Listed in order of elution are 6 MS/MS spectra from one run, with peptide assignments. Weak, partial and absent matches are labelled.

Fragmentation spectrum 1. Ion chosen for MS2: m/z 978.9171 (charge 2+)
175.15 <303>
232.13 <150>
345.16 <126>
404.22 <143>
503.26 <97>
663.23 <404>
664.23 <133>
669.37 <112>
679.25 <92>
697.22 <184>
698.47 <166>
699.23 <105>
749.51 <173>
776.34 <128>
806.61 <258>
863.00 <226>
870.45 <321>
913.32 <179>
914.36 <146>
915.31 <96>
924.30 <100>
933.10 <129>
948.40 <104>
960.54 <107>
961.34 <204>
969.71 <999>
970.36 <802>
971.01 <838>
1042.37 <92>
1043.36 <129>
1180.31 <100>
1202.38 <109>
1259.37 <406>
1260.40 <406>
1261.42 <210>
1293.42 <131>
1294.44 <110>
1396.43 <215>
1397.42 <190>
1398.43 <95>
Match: C[+57.0215]ALNTHGC[+57.0215]EHIC[+57.0215]VNDR isolated at M+1 (confident, 99%)
Formula: C76H122N28O27S3
Monoisotopic mass: 1954.8196 Da
Explained intensity: 66%
Backbone bonds with an ion: 13 of 15
Measured neutral mass: 1955.820 Da (M+1 peak)
What each peak is:
- y(1), 175.15
- b(2), 232.13
- b(3), 345.16
- y(3), 404.22
- y(4), 503.26
- y(5), 663.23
- y(5) isotope, 664.23
- a(6), 669.37
- b(6)-H2O, 679.25
- b(6), 697.22
- y(12) 2+, 749.51
- y(6), 776.34
- y(13) 2+, 806.61
- y(14) 2+, 863.00
- y(7), 913.32
- precursor-H2O 2+, 969.71
- precursor-NH3 2+, 970.36
- y(8), 1042.37
- b(9), 1043.36
- b(10), 1180.31
- y(9), 1202.38
- y(10), 1259.37
- b(11), 1293.42
- b(11) isotope, 1294.44
- y(11), 1396.43
- y(11) isotope, 1397.42

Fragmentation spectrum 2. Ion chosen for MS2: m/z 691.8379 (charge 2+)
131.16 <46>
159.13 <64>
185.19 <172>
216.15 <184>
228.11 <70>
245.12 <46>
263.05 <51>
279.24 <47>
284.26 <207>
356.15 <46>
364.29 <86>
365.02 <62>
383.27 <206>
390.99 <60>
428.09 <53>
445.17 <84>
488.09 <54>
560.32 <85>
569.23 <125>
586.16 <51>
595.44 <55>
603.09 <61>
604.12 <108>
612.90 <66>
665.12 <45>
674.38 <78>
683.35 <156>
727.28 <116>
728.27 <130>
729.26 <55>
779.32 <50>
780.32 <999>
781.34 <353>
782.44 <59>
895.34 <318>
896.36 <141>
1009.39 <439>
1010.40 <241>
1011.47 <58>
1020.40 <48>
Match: GTSQNDPNWVVR[+10.0083] (confident, 99%)
Formula: C52[13C]6H89N15[15N]4O20
Monoisotopic mass: 1381.6614 Da
Explained intensity: 71%
Backbone bonds with an ion: 9 of 11
Measured neutral mass: 1381.661 Da
What each peak is:
- a(2), 131.16
- y(1), 185.19
- b(3)-H2O, 228.11
- y(2), 284.26
- b(4)-H2O, 356.15
- y(3), 383.27
- b(5), 488.09
- y(9)-H2O 2+, 560.32
- y(4), 569.23
- b(6)-NH3, 586.16
- b(6), 603.09
- y(10) 2+, 612.90
- y(5), 683.35
- y(6), 780.32
- y(6) isotope, 781.34
- y(7), 895.34
- y(7) isotope, 896.36
- y(8), 1009.39
- y(8) isotope, 1010.40

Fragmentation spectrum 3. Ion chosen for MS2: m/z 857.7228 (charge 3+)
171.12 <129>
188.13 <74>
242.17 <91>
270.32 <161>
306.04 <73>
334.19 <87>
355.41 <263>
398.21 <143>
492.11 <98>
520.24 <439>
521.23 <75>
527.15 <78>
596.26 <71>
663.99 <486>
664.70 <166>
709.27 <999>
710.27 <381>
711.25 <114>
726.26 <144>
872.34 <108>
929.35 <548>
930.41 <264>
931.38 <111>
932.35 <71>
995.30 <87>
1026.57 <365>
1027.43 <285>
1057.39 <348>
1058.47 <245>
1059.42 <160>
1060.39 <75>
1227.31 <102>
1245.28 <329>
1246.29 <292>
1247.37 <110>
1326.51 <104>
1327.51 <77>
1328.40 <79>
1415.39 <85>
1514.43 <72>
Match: GEP[+15.9949]GYP[+15.9949]GPSGDAGAP[+15.9949]GVQGYP[+15.9949]GPP[+15.9949]GPR (unlikely, 30%)
Measured neutral mass: 2570.147 Da
What each peak is:
- y(5) 2+, 270.32
- y(7) 2+, 355.41
- a(5), 492.11
- b(5), 520.24
- y(6), 596.26
- y(13) 2+, 663.99
- y(7), 709.27
- y(7) isotope, 710.27
- y(8), 872.34
- y(9), 929.35
- y(9) isotope, 930.41
- y(22) 2+, 1026.57
- y(10), 1057.39
- y(10) isotope, 1058.47
- b(14), 1245.28
- b(14) isotope, 1246.29
- y(13), 1326.51
- y(13) isotope, 1327.51
- b(16), 1415.39
- b(17), 1514.43

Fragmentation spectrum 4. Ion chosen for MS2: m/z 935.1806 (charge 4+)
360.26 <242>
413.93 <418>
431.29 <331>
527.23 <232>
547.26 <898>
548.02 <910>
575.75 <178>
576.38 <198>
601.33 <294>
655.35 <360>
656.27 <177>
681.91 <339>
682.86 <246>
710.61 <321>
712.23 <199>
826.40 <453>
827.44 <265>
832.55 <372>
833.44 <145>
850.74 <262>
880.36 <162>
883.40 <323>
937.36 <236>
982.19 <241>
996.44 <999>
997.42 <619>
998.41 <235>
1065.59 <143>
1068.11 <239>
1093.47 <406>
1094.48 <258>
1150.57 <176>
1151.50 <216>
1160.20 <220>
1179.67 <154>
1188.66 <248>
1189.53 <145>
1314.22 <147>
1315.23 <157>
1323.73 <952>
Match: AGDP[+15.9949]GLQGPAGP[+15.9949]P[+15.9949]GEKGEP[+15.9949]GEDGPSGPDGPP[+15.9949]GPQGLAGQR (unlikely, 35%)
Measured neutral mass: 3736.693 Da
What each peak is:
- y(3), 360.26
- y(8) 2+ or b(5), 413.93
- y(4), 431.29
- b(6), 527.23
- y(11) 2+, 547.26
- y(12) 2+, 575.75
- y(6), 601.33
- b(7), 655.35
- b(7) isotope, 656.27
- y(14) 2+, 681.91
- b(8), 712.23
- y(8), 826.40
- y(8) isotope, 827.44
- b(18) 2+, 832.55
- b(10), 880.36
- y(9), 883.40
- b(11), 937.36
- b(21) 2+, 982.19
- y(10), 996.44
- y(10) isotope, 997.42
- b(23) 2+, 1068.11
- y(11), 1093.47
- y(11) isotope, 1094.48
- y(12), 1150.57
- b(25)-NH3 2+ or b(25)-H2O 2+, 1151.50
- b(25) 2+, 1160.20
- b(26)-H2O 2+, 1179.67
- b(26) 2+, 1188.66
- b(29)-H2O 2+, 1314.22

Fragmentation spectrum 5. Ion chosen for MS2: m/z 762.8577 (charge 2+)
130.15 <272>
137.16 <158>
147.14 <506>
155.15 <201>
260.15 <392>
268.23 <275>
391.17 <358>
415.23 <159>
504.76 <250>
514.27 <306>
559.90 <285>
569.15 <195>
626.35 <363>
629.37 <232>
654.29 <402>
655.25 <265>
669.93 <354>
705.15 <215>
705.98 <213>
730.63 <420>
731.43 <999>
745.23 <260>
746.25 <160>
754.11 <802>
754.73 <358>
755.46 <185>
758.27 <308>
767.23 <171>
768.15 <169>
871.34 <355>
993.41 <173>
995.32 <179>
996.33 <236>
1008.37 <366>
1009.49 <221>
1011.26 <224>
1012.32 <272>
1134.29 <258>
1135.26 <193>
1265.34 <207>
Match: DASDQHIEDVM[+15.9949]LK[+8.0142] (confident, 99%)
Formula: C56[13C]6H101N15[15N]2O25S
Monoisotopic mass: 1523.7017 Da
Explained intensity: 53%
Backbone bonds with an ion: 12 of 12
Species: Sus scrofa
Measured neutral mass: 1523.701 Da
What each peak is:
- y(1)-H2O, 137.16
- y(1), 155.15
- y(2), 268.23
- y(3), 415.23
- y(8) 2+, 504.76
- y(4), 514.27
- y(9)-H2O 2+, 559.90
- y(9) 2+, 569.15
- y(10) 2+, 626.35
- y(5), 629.37
- b(6), 654.29
- y(11) 2+, 669.93
- y(12) 2+, 705.15
- precursor-H2O 2+, 754.11
- precursor-NH3 2+, 754.73
- y(6), 758.27
- b(7), 767.23
- y(7), 871.34
- b(9)-H2O, 993.41
- y(8), 1008.37
- y(8) isotope, 1009.49
- b(9), 1011.26

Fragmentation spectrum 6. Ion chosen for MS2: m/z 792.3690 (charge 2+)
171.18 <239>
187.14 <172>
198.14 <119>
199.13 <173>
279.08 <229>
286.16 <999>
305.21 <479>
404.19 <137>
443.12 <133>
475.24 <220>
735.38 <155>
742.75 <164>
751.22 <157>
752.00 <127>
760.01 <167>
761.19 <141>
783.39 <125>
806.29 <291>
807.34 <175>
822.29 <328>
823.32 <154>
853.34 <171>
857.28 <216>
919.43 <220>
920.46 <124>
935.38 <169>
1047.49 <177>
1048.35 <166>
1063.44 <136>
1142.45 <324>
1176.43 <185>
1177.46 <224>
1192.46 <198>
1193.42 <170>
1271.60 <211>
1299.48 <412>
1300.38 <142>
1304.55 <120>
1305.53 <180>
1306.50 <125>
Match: MM[+15.9949]QEQLAEMAVSAK isolated at M+1 (possible, 50%) or M[+15.9949]MQEQLAEMAVSAK isolated at M+1 (possible, 45%)
Too few site-determining ions to place the modification firmly.
Species: Sus scrofa
Measured neutral mass: 1582.723 Da (M+1 peak)
What each peak is (best match):
- b(2), 279.08
- y(3), 305.21
- y(4), 404.19
- y(5), 475.24
- y(7), 735.38
- y(8), 806.29
- y(8) isotope, 807.34
- y(9), 919.43
- y(9) isotope, 920.46
- y(10), 1047.49
- y(11), 1176.43
- y(12), 1304.55

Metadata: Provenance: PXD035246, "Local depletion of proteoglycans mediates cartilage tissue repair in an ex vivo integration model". Sample species: Sus scrofa domesticus. Protease: trypsin. The instrument was Orbitrap Fusion Lumos, and the fragmentation method was HCD. MS2 resolution: low (0.5 m/z tolerance).